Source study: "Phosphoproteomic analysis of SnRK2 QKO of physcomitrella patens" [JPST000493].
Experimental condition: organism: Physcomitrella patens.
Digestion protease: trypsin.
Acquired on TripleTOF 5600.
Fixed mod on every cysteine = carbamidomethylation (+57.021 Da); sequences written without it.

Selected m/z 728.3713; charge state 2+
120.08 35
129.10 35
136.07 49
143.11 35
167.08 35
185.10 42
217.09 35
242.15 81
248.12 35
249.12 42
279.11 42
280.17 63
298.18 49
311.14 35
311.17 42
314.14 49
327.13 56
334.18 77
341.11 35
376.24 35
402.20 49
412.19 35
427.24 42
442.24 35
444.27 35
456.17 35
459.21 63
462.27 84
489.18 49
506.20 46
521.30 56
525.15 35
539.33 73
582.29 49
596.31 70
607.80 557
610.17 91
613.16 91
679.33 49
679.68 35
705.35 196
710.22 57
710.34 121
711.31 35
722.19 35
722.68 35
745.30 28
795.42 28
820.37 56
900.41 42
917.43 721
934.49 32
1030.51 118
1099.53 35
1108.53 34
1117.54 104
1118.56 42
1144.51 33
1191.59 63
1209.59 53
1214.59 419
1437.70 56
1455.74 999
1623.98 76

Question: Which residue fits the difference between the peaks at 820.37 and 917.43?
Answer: Difference 97.06, in line with proline (P) (residue mass 97.05).

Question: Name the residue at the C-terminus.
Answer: That is arginine (R).

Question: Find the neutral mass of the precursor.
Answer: 1454.728 Da; that is (m/z − 1.00728) times 2.

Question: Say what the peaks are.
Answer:
462.27  y4
705.35  y6
820.37  y7
917.43  y8
1030.51  y9
1117.54  y10
1214.59  y11
607.80  y11++
242.15  b3
900.41  y8-NH3
1099.53  y10-H2O
521.30  b6-H2O
1455.74  precursor
280.17  int(IPS-H2O)
298.18  int(IPS)
456.17  int(PDNE)

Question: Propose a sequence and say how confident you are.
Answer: GAIPSLPDNETVSR (confidence 90%)

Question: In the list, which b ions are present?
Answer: b3.

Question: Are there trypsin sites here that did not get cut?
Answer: No site was missed.

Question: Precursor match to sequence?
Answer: The calculated m/z is 728.3755, so the error is -5.8 ppm.